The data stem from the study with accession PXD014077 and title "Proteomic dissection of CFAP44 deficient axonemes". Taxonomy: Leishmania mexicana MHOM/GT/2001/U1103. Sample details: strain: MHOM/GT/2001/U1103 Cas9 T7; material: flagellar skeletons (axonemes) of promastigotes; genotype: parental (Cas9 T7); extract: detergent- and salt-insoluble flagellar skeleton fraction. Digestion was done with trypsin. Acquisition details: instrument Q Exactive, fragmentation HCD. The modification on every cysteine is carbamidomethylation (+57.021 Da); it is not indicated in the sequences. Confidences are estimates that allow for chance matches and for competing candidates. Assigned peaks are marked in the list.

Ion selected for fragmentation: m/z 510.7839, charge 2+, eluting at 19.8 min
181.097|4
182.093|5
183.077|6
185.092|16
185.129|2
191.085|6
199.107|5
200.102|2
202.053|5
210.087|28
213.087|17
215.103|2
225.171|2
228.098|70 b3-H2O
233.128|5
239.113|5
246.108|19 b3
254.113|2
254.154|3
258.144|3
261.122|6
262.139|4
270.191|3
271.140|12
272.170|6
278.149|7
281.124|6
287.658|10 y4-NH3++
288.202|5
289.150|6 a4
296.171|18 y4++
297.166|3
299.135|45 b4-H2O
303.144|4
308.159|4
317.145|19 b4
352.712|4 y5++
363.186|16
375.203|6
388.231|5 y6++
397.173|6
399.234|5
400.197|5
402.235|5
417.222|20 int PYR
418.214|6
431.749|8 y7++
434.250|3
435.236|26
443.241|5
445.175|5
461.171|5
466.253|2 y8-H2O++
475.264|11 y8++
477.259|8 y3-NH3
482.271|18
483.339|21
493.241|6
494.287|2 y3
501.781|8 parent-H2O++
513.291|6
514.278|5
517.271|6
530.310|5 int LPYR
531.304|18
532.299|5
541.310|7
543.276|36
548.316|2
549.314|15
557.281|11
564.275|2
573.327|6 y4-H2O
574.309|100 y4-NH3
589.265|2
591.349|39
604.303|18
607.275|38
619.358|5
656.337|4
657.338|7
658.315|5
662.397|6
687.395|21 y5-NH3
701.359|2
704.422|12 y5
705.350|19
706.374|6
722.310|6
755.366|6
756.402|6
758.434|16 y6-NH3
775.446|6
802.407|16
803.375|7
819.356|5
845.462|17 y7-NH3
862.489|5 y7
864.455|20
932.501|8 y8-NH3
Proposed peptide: ASSALPYRR, probability 0.99
Modified residues: none; Elemental formula: C44H73N15O13; Calculated monoisotopic mass: 1019.5512 Da; Precursor error: +2.0 ppm; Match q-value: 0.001; From protein: Putative 40S ribosomal protein S13 (LMXM_19_0390, E9ARZ1); Location: 12-20; Observed mass: 1019.553 Da; Stretches of unproven order: Y7-R9